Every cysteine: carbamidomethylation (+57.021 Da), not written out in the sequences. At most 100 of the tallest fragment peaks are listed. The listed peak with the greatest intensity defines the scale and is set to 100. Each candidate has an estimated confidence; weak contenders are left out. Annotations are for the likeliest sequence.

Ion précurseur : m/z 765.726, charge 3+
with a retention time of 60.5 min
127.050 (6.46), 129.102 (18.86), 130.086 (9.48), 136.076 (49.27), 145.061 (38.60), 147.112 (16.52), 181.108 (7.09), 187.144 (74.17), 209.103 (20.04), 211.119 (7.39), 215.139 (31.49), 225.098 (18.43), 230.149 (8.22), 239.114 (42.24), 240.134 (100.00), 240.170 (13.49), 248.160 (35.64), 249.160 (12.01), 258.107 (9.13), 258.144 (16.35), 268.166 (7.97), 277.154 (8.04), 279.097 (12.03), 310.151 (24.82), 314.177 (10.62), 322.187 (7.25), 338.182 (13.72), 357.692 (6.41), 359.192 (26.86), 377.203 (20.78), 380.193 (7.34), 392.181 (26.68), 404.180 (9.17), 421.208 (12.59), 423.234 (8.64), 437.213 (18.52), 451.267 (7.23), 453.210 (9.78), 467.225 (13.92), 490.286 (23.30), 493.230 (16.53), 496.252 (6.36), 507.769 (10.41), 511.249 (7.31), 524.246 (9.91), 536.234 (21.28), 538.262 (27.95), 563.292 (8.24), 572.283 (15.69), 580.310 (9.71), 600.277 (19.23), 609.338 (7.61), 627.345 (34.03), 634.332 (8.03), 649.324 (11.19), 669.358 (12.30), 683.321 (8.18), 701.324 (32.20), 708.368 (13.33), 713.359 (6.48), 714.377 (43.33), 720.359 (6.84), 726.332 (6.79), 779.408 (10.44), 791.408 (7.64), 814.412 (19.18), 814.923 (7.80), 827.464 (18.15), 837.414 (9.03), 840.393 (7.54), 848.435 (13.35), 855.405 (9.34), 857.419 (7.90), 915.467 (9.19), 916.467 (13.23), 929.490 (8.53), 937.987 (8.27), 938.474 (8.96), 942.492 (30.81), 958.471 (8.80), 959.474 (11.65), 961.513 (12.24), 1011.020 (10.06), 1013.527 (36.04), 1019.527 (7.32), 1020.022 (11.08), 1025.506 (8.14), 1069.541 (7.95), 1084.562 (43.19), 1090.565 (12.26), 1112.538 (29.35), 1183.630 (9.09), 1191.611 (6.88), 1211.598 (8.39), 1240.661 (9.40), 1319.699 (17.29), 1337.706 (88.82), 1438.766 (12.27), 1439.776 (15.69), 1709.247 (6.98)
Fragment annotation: 147.112 [y1 +K] | 248.160 [y2 +T] | 377.203 [y3 +E] | 490.286 [y4 +I] | 627.345 [y5 +H] | 314.177 [y5 2+] | 714.377 [y6 +S] | 357.692 [y6 2+] | 827.464 [y7 +L] | 942.492 [y8 +D] | 1013.527 [y9 +A] | 1084.562 [y10 +A] | 1183.630 [y11 +V] | 1240.661 [y12 +G] | 1337.706 [y13 +P] | 669.358 [y13 2+] | 1438.766 [y14 +T] | 937.987 [y18 2+] | 1019.527 [y19 2+ +Y] | 145.061 [b1 +[+43.0058]-T] | 258.144 [b2 +L] | 421.208 [b3 +Y] | 536.234 [b4 +D] | 649.324 [b5 +I] | 720.359 [b6 +A] | 857.419 [b7 +H] | 958.471 [b8 +T] | 1112.538 [b10 +PG] | 1211.598 [b11 +V] | 791.408 [b15 2+] | 129.102 [y1-H2O] | 130.086 [y1-NH3] | 359.192 [y3-H2O] | 609.338 [y5-H2O] | 1319.699 [y13-H2O] | 779.408 [y15-H2O 2+] | 814.923 [y16-H2O 2+] | 240.134 [b2-H2O] | 230.149 [a2] | 181.108 [int. AH-CO] | 209.103 [int. AH] | 211.119 [int. HT-CO] | 225.098 [int. SH] | 239.114 [int. HT] | 249.160 [int. LY-CO] | 258.107 [int. AAD] | 277.154 [int. LY] | 279.097 [int. YD] | 310.151 [int. AHT] | 322.187 [int. IAH] | 338.182 [int. LSH] | 380.193 [int. HIE] | 392.181 [int. LYD] | 423.234 [int. IAHT] | 437.213 [int. DIAH] | 451.267 [int. LSHI] | 453.210 [int. DLSH] | 467.225 [int. SHIE] | 511.249 [int. PGVAAD] | 136.076 [Imm-Y] | 1020.022 [y19 2+ iso1] | 1439.776 [y14 iso1]
Matches:
1. [+43.0058]-TLYDIAHTPGVAADLSHIETK | 99%
Molecular formula: C101H159N27O34
Bonds covered: 20 of 20
Taxon: Homo sapiens
Residues the ladder does not order: none

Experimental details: This sample is of Homo sapiens origin. Sample conditions: clinical group: histologically normal; time: adult; material: monocytes; extract: basic reversed-phase peptide fractionation; method: basic reversed-phase fractionation, LTQ Orbitrap Elite; fraction: 15. Spectra were acquired by HCD fragmentation.